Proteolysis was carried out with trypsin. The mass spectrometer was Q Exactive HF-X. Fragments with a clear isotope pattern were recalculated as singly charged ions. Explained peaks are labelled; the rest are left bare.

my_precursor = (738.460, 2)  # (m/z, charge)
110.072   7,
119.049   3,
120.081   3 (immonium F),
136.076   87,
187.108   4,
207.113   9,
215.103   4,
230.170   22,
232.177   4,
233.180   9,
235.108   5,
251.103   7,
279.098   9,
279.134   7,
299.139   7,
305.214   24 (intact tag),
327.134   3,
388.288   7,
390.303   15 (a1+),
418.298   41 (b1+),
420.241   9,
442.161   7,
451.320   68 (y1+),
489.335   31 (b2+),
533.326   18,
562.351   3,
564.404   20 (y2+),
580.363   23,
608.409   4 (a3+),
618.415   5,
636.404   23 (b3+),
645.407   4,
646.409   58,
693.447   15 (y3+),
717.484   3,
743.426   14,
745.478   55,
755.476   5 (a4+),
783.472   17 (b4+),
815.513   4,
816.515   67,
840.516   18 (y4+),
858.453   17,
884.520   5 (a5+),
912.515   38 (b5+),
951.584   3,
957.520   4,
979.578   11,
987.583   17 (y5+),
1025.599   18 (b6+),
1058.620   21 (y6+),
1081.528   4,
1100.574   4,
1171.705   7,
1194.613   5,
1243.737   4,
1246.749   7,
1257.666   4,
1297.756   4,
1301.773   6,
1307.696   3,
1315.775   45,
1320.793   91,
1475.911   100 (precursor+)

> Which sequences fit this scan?
[TMTpro]-LAFFEIK[TMTpro]
Probability: 99%
Alternatives: none found

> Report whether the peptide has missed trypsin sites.
No missed sites.

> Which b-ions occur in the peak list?
b1, b2, b3, b4, b5 and b6.

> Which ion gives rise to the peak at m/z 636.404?
The ion observed at m/z 636.404 is b3+. It represents the first 3 residues (LAF), charge 1+.